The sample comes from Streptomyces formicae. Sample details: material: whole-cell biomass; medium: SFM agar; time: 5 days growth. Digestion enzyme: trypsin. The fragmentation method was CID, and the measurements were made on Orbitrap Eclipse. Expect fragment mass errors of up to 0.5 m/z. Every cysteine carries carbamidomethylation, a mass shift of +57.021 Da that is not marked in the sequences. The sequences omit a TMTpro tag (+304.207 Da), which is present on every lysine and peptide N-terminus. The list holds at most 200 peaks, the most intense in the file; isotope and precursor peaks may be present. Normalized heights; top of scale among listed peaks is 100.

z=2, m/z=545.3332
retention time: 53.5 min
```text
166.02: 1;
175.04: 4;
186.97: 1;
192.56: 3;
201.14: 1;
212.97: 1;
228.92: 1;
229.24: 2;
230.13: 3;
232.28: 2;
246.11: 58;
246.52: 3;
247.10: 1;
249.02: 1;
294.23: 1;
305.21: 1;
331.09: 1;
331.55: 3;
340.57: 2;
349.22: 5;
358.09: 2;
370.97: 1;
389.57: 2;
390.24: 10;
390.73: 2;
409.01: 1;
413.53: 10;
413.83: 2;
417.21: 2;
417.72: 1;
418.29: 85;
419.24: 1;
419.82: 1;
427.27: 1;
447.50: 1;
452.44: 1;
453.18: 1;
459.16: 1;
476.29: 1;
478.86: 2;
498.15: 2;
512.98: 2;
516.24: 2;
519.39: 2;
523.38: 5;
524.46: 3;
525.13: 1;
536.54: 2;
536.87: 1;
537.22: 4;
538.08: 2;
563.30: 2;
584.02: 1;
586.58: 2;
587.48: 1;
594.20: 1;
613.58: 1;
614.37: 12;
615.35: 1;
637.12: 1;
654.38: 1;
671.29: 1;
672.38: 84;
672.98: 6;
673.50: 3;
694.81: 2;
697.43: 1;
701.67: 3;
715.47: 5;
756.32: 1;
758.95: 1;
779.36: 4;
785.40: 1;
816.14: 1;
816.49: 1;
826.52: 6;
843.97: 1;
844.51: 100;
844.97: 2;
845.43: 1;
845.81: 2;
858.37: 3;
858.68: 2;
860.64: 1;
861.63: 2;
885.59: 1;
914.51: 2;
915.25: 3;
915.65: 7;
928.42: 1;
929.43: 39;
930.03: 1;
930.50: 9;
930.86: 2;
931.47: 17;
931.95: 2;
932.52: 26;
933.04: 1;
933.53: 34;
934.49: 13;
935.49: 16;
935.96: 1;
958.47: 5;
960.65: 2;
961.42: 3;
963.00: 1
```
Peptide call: IPVTEAR (90%)
PTMs: only the fixed ones; Mass error: +0.4 ppm; Species: Streptomyces formicae; Precursor neutral mass: 1088.652 Da; Order not fixed by the main ion series: P2-V3
Interpreted peaks:
y1+: 175.04
y2+: 246.11
y3-NH3+: 358.09
a1+: 390.24
b1+: 418.29
b1+ isotope: 419.24
b3+: 614.37
b3+ isotope: 615.35
y6+: 672.38
b4+: 715.47
b5-H2O+: 826.52
b5+: 844.51
b6+: 915.65